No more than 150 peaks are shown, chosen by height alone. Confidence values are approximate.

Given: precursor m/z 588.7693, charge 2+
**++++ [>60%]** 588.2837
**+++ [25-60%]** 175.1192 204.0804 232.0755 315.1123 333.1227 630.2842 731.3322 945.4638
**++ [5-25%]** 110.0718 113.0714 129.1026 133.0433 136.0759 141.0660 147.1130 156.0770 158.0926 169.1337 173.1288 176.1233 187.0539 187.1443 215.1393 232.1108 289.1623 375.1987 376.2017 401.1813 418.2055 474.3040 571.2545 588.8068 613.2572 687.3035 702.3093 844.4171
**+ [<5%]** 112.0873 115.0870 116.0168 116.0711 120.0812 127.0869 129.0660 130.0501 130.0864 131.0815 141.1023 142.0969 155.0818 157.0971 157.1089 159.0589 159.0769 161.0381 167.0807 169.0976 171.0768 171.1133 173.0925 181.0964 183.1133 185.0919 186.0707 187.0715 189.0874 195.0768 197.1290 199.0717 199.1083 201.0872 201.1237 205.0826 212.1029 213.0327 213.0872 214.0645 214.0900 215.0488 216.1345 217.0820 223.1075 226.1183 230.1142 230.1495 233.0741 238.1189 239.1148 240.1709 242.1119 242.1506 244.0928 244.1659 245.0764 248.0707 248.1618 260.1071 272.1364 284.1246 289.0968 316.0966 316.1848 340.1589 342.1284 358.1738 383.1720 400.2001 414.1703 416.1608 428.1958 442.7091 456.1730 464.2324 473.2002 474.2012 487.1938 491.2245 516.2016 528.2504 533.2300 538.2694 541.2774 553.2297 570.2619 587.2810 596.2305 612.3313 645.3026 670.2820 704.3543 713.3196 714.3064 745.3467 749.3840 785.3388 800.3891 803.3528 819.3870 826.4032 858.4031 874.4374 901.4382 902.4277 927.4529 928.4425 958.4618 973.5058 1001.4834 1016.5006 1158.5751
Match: C(+57.02)ATITPDENR
How sure: very high, 99%
Formula: C46H77N15O19S
Calculated mass: 1175.5241 Da
Precursor mass error: -0.0 ppm
Matched intensity: 51%
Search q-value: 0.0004
Order taken from the database: none
Fragment matches: 112.0873 imm. R-NH3 | 133.0433 a1 | 155.0818 AT-H2O internal | 157.1089 y1-H2O | 158.0926 y1-NH3 | 171.1133 TP-CO internal | 173.0925 AT internal | 175.1192 y1 | 176.1233 y1 13C | 181.0964 TP-H2O internal | 185.0919 PD-CO internal | 187.1443 TI-CO internal | 197.1290 TI-H2O internal | 199.1083 TP internal | 204.0804 a2 | 205.0826 a2 13C | 213.0872 PD internal | 214.0645 b2-H2O | 214.0900 PD internal 13C | 215.1393 TI internal | 217.0820 DE-CO internal | 232.0755 b2 | 244.0928 EN internal | 245.0764 DE internal | 272.1364 y2-NH3 | 289.1623 y2 | 315.1123 b3-H2O | 316.1848 TIT internal | 333.1227 b3 | 342.1284 PDE internal | 401.1813 y3-NH3 | 418.2055 y3 | 428.1958 b4-H2O | 456.1730 PDEN internal | 464.2324 y8-H2O++ | 516.2016 y4-NH3 | 533.2300 y4 | 613.2572 y5-NH3 | 630.2842 y5 | 713.3196 y6-H2O | 714.3064 y6-NH3 | 731.3322 y6 | 826.4032 y7-H2O | 844.4171 y7 | 927.4529 y8-H2O | 928.4425 y8-NH3 | 945.4638 y8 | 1016.5006 y9

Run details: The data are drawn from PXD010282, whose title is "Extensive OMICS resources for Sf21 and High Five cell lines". The study's record names Spodoptera frugiperda and Trichoplusia ni. Sample details: strain: Sf21; material: cells; extract: tryptic peptides, high pH reversed-phase prefractionated; method: MaxQuant Andromeda peak list, HCD FTMS. Peptides were produced with trypsin as the protease. These are deconvoluted peaks, so an ion of higher charge, the precursor included, can appear at its 1+ m/z.